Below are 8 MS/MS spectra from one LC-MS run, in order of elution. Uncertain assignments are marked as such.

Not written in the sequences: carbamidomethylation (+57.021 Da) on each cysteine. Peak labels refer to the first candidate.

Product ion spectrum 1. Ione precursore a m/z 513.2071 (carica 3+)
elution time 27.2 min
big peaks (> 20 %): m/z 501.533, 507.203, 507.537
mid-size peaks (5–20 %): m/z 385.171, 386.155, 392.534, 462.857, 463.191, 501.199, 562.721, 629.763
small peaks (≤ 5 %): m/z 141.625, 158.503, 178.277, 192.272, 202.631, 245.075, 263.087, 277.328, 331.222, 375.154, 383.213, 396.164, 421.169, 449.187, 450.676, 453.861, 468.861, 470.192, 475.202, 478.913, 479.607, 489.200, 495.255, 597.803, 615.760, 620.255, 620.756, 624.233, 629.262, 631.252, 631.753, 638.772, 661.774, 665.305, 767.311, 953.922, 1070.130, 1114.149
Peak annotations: y(2)+ +ED at 263.087; y(5)+ +HSH at 624.233; y(6)++ +F at 386.155; y(7)++ +E at 450.676; y(9)++ +SH at 562.721; y(10)++ +H at 631.252; y(10)+++ at 421.169; y(11)+++ +F at 470.192; b(6)+ at 767.311; y(2)-H2O+ at 245.075; b(3)-H2O+ at 396.164; b(5)-H2O+ at 620.255; b(6)-H2O++ at 375.154; b(10)-H2O++ at 629.262; parent-H2O+++ at 507.203; parent-NH3+++ at 507.537; y(10)++ isotope at 631.753
Plausible peptides:
- EFHSHEFHSHED | 95%
Mass error: -1.5 ppm
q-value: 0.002

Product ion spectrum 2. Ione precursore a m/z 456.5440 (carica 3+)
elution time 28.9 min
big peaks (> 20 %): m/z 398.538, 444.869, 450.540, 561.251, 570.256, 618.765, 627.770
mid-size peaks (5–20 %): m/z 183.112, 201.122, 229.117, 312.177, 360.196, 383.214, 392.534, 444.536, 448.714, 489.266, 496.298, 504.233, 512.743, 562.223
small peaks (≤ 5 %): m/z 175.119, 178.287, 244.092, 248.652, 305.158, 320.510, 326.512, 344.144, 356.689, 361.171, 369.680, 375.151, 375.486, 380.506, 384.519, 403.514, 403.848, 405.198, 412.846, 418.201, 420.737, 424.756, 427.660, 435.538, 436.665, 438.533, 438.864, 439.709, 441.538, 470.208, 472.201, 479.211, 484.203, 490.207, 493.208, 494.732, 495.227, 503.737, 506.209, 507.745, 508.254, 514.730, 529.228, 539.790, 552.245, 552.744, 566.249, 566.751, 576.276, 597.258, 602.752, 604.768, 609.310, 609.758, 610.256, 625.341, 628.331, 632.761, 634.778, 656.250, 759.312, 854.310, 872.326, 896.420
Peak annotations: y(5)+ at 609.310; y(5)++ at 305.158; y(6)++ +E at 369.680; y(7)++ +A at 405.198; y(8)+ +S at 896.420; y(8)++ at 448.714; y(9)++ +Q at 512.743; y(10)++ +D at 570.256; y(10)+++ at 380.506; y(11)++ +D at 627.770; b(2)+ +LD at 229.117; b(3)+ +D at 344.144; b(4)+ +Q at 472.201; b(7)+ +SAE at 759.312; y(8)-H2O++ at 439.709; y(9)-H2O++ at 503.737; y(9)-NH3++ at 504.233; y(10)-H2O++ at 561.251; y(11)-H2O++ at 618.765; b(9)-H2O++ at 490.207; b(11)-NH3++ at 602.752; a(2)+ at 201.122; parent-H2O+++ at 450.540; int DQ at 244.092
Plausible peptides:
- LDDQSAETHSHK | 99%
Mass error: -0.8 ppm
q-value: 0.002

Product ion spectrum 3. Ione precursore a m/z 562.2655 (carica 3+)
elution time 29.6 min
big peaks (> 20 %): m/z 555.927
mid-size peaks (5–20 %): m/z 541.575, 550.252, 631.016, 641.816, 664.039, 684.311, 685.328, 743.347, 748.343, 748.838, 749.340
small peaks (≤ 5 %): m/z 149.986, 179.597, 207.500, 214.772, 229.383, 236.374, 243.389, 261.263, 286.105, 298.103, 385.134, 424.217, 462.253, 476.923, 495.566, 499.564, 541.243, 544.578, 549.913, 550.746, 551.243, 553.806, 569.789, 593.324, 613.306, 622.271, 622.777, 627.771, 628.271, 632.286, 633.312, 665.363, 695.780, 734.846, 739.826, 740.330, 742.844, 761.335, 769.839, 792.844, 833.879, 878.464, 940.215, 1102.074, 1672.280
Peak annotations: y(3)+ +YNK at 424.217; y(5)+ +QL at 665.363; y(9)++ at 569.789; y(10)++ +S at 613.306; y(11)++ +G at 641.816; y(12)++ +S at 685.328; y(13)++ +D at 742.844; y(13)+++ at 495.566; b(3)-NH3+ at 298.103; b(4)-NH3+ at 385.134; b(12)-NH3++ at 622.271; parent-H2O+++ at 555.927; b(12)-NH3++ isotope at 622.777; y(13)++ isotope at 743.347
Plausible peptides:
- QADSGSSEEKQLYNK isolated at M+1 | 99%
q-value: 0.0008

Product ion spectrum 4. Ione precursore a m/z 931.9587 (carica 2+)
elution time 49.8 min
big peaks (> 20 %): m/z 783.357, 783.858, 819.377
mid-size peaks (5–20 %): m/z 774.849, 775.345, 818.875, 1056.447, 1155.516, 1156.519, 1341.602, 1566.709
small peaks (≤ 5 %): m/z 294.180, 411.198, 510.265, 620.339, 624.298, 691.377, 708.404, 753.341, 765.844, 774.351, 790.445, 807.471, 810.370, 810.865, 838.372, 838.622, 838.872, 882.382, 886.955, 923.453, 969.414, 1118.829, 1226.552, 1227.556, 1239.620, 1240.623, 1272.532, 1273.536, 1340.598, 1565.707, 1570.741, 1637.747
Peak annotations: y(2)+ +FK at 294.180; y(5)+ +TND at 624.298; y(6)+ +E at 753.341; y(7)+ +E at 882.382; y(8)+ +S at 969.414; y(9)+ +S at 1056.447; y(10)+ +V at 1155.516; y(11)+ +A at 1226.552; y(12)+ +N at 1340.598; y(14)+ +PQ at 1565.707; y(14)++ at 783.357; y(15)++ +A at 818.875; b(7)+ at 708.404; b(8)+ +V at 807.471; b(12)+ at 1239.620; y(14)-H2O++ at 774.351; y(14)-NH3++ at 774.849; y(15)-NH3++ at 810.370; b(6)-NH3+ at 620.339; b(7)-NH3+ at 691.377; b(8)-NH3+ at 790.445; parent-NH3++ at 923.453; int APQN at 411.198; int PQNAV at 510.265; y(14)-NH3++ isotope at 775.345; y(15)-NH3++ isotope at 810.865; y(10)+ isotope at 1156.519; y(11)+ isotope at 1227.556; b(12)+ isotope at 1240.623; y(12)+ isotope at 1341.602; y(14)+ isotope at 1566.709
Plausible peptides:
- LLAPQNAVSSEETNDFK | 99%
Mass error: -1.6 ppm
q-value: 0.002

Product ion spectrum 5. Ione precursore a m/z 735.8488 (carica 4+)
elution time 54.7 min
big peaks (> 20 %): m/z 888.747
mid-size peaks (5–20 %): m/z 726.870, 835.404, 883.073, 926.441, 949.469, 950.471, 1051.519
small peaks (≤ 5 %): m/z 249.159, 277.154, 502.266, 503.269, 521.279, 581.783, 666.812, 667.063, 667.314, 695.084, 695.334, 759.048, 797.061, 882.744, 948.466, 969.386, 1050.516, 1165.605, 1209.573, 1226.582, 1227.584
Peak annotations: y(9)++ at 581.783; y(20)+++ at 797.061; y(21)+++ +D at 835.404; y(22)+++ +C at 888.747; y(22)++++ at 666.812; y(23)+++ +I at 926.441; y(23)++++ at 695.084; b(2)+ +YI at 277.154; a(2)+ at 249.159; y(22)++++ isotope at 667.063; y(22)++++ 2nd isotope at 667.314; y(23)++++ isotope at 695.334
Plausible peptides:
- YICDN(-17.03)QDTISSKLKECCDKPLLEK | 25%
- YICDNQ(-17.03)DTISSKLKECCDKPLLEK | 10%
Localization is not certain.

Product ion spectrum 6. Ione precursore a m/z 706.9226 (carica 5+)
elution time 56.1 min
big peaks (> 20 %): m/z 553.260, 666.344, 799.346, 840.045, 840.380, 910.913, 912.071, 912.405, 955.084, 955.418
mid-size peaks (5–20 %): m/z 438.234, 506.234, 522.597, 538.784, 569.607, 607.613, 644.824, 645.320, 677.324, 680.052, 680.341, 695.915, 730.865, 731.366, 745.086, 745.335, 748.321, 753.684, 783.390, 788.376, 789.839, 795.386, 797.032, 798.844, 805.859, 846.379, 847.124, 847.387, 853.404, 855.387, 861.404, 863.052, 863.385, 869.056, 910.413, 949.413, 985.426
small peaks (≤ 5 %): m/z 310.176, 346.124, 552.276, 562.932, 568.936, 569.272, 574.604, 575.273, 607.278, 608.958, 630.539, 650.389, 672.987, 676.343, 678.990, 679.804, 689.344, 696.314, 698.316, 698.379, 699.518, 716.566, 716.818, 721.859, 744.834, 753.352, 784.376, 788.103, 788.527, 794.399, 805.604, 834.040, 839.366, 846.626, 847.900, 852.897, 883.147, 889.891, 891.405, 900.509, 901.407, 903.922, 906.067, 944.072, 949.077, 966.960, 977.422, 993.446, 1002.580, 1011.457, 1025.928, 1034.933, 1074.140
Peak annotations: y(2)+ +YK at 310.176; y(4)+ +GA at 438.234; y(5)+ +N(+0.98) at 553.260; y(6)+ +L at 666.344; y(7)+ +E at 795.386; y(9)+ +SE at 1011.457; y(9)++ at 506.234; y(13)++ at 748.321; y(14)++ +T at 798.844; y(15)++ +I at 855.387; y(17)++ +ED at 977.422; y(18)++ +D at 1034.933; b(8)++ at 538.784; b(10)++ +PD at 644.824; b(11)++ +A at 680.341; b(12)++ +T at 730.865; b(13)++ +D at 788.376; b(14)++ +E at 852.897; b(14)+++ at 568.936; b(15)++ +D at 910.413; b(15)+++ at 607.278; b(16)++ +I at 966.960; b(19)+++ +TSH at 753.352; b(20)+++ +M at 797.032; b(21)+++ +E at 840.045; b(22)+++ +S at 869.056; b(23)+++ +E at 912.071; b(24)+++ +E at 955.084; y(9)-H2O+ at 993.446; y(14)-H2O++ at 789.839; y(15)-H2O++ at 846.379; y(18)-H2O++ at 1025.928; b(12)-H2O++ at 721.859; b(15)-H2O++ at 901.407; int TDE at 346.124; b(14)+++ isotope at 569.272; b(14)+++ 2nd isotope at 569.607; b(15)+++ isotope at 607.613; b(10)++ isotope at 645.320; b(12)++ isotope at 731.366; b(19)+++ isotope at 753.684; y(14)++ isotope at 799.346; b(21)+++ isotope at 840.380; b(14)++ isotope at 853.404; b(15)++ isotope at 910.913; b(23)+++ isotope at 912.405; b(24)+++ isotope at 955.418
Plausible peptides:
- FRRPDIQYPDATDEDITSHMESEELN(+0.98)GAYK isolated at M+2 | 90%

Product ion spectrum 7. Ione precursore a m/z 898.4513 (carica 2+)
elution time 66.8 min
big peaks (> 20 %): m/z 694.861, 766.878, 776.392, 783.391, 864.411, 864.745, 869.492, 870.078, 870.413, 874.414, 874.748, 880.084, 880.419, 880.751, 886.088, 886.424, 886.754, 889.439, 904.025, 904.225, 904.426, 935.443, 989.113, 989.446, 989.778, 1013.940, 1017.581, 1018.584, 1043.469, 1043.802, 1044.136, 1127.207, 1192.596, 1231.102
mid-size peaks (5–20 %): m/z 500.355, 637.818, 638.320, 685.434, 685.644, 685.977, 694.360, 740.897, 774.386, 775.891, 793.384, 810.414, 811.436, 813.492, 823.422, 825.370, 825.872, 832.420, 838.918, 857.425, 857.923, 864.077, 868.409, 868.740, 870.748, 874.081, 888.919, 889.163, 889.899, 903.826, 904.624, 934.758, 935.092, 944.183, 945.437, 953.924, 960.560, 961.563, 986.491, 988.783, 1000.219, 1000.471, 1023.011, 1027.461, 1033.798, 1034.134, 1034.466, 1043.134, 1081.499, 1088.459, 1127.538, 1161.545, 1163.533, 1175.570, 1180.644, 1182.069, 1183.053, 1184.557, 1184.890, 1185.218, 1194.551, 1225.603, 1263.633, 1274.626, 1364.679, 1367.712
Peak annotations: y(8)+ at 889.439; y(9)+ +P at 986.491; b(6)+ at 810.414; b(10)+ at 1192.596; b(11)+ +A at 1263.633; b(12)+ +T at 1364.679; b(14)++ +WL at 832.420; b(6)-NH3+ at 793.384; b(10)-NH3+ at 1175.570; b(13)-H2O++ at 766.878; b(14)-H2O++ at 823.422
Plausible peptides:
- QLYNKYPDAVATWLN | 80%

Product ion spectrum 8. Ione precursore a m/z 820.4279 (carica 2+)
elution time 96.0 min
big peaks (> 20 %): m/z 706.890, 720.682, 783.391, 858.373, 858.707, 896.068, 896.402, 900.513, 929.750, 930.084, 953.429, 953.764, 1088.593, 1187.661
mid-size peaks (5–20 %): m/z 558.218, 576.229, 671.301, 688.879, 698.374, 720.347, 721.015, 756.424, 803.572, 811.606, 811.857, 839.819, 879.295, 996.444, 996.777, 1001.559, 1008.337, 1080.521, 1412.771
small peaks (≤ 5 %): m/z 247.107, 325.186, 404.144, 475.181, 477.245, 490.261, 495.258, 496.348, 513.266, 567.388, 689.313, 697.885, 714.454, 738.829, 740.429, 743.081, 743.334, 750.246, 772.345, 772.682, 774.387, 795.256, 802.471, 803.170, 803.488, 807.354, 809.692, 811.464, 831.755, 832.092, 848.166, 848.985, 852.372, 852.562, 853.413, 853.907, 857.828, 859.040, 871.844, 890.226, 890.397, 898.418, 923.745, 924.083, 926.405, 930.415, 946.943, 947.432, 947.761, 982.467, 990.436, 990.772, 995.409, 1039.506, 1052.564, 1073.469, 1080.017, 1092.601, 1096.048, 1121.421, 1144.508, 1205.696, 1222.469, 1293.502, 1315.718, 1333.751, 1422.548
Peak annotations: y(7)+ at 926.405; y(8)+ +F at 1073.469; y(9)+ +A at 1144.508; b(5)+ at 496.348; b(6)+ +A at 567.388; b(7)+ +F at 714.454; b(10)+ +SQY at 1092.601; b(11)+ +L at 1205.696; b(12)+ +Q at 1333.751
Plausible peptides:
- GLVLIAFSQYLQQC | 50%

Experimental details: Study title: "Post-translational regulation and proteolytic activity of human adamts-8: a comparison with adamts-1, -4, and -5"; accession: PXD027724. The sample was taken from Homo sapiens. Experimental condition: material: recombinant osteopontin in vitro digest; treatment: ADAMTS8 digestion. Proteins were digested with trypsin. Peptides were fragmented with CID and the spectra were recorded on Orbitrap Fusion Lumos.